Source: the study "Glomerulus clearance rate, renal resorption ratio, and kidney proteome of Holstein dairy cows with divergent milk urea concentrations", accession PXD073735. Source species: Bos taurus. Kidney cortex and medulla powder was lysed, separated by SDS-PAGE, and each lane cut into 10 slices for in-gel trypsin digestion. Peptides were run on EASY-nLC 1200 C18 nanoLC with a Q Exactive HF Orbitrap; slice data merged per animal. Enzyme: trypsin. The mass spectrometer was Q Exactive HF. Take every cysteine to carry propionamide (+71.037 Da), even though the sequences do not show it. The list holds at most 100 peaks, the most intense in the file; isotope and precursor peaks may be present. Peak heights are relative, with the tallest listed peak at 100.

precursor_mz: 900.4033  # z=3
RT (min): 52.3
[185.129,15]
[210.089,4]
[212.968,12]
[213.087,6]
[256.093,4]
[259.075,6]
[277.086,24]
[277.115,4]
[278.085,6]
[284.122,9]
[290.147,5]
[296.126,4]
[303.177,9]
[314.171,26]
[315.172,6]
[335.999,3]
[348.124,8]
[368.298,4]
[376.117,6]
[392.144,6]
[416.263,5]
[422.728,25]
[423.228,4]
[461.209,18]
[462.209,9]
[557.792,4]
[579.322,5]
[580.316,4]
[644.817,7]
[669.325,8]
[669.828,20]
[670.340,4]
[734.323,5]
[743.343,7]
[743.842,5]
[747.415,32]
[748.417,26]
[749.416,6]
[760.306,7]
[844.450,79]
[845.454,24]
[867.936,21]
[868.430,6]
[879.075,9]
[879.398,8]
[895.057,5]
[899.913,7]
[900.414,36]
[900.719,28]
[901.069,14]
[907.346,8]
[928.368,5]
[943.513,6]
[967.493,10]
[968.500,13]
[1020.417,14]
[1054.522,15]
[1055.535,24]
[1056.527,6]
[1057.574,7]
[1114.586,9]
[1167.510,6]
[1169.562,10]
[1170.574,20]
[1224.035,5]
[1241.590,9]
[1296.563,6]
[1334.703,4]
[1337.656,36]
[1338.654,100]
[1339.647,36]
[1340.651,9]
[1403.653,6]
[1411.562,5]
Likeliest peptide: DSAQKDDM(ox)IFEDCGNVPSELKDR
Est. probability: 99%
Modifications: oxidation on M8; Theoretical neutral mass: 2698.1851 Da; Matched intensity: 25%; Bonds covered: 11 of 22; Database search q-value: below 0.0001; Observed mass: 2698.188 Da; Residues whose order the peaks leave open: D1-D7, P17-K21, D22-R23
Explained peaks: b3-H2O (256.09), y2 (290.15), int FED (392.14), y7^2 (422.73), y7^2 isotope (423.23), y10^2 (557.79), y11^2 (644.82), int PSELKD (670.34), b7 (760.31), y7 (844.45), y7 isotope (845.45), b8 (907.35), b16^2 (928.37), y8 (943.51), b9 (1020.42), y9 (1057.57), y10 (1114.59), b10 (1167.51), b11 (1296.56), y12 (1403.65), b12 (1411.56)
Probably mixed in: LAEM(ox)PADSGYPAYLGAR [z=2] - b2 (185.13), y3 (303.18), b3 (314.17), y4 (416.26), y5 (579.32), y7 (747.42), y9 (967.49), y10 (1054.52), y11 (1169.56)